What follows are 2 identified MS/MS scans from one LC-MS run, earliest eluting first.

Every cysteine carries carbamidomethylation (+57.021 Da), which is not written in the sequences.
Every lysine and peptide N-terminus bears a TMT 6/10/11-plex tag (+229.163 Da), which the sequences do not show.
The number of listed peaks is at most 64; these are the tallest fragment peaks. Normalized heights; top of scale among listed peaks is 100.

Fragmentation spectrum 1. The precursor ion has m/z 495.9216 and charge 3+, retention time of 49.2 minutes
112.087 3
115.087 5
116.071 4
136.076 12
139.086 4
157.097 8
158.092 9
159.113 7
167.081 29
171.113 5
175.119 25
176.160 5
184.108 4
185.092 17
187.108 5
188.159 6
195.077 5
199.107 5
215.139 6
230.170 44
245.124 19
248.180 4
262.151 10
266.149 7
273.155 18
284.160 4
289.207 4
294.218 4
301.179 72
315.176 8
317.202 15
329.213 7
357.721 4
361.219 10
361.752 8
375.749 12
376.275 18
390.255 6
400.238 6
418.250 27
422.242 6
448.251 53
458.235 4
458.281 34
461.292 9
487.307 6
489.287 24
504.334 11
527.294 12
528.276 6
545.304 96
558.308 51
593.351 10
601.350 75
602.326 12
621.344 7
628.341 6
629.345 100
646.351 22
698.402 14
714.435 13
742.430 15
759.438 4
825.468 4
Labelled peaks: {"175.12": "y1", "262.15": "y2", "361.22": "y3", "448.25": "y4", "545.30": "y5", "273.16": "y5^2+", "646.35": "y6", "759.44": "y7", "317.20": "b1", "418.25": "b2", "489.29": "b3", "158.09": "y1-NH3", "245.12": "y2-NH3", "527.29": "y5-H2O", "528.28": "y5-NH3", "628.34": "y6-H2O", "400.24": "b2-H2O", "558.31": "b4-H3PO4", "629.35": "b5-H3PO4", "742.43": "b6-H3PO4", "289.21": "a1", "390.26": "a2", "461.29": "a3", "157.10": "internal PS-CO", "159.11": "internal SV-CO", "167.08": "internal PS-H2O", "171.11": "internal TP-CO", "185.09": "internal PS", "187.11": "internal SV", "199.11": "internal TP", "215.14": "internal IT", "266.15": "internal PSV-H2O", "284.16": "internal PSV", "112.09": "R-NH3 immonium", "230.17": "tag ion"}
Best hit: STAS(+79.97)AITPSVSR, confident

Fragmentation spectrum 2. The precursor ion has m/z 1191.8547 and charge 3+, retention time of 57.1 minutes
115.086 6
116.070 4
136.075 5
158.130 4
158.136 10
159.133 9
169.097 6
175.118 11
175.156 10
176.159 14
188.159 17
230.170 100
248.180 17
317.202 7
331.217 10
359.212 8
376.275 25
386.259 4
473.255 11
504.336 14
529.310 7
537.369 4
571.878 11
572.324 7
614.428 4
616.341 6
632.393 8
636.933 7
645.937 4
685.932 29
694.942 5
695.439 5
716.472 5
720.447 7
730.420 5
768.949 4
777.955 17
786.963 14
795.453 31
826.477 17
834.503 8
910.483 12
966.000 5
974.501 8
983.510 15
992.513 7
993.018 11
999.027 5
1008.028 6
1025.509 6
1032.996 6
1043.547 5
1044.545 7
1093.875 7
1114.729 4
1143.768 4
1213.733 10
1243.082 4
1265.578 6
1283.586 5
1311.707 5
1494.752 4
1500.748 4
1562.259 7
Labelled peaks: {"376.28": "y1", "504.34": "y2", "632.39": "y3", "795.45": "y4", "910.48": "y5", "1025.51": "y6", "1283.59": "y8", "359.21": "b1", "716.47": "b2", "537.37": "b3^2+", "1265.58": "y8-H2O", "571.88": "b4-H3PO4^2+", "685.93": "b6-H3PO4^2+", "331.22": "a1", "136.08": "Y immonium", "230.17": "tag ion"}
Best hit: EKKS(+79.97)LDS(+79.97)DES(+79.97)EDEEDDYQQK, probable

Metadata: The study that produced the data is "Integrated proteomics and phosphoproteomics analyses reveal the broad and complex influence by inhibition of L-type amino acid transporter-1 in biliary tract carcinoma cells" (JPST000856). The material is from Homo sapiens. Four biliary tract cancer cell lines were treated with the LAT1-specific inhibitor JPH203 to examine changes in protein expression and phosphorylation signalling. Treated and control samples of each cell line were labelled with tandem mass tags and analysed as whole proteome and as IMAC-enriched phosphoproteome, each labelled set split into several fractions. Digestion enzyme: trypsin. Recorded on Q Exactive.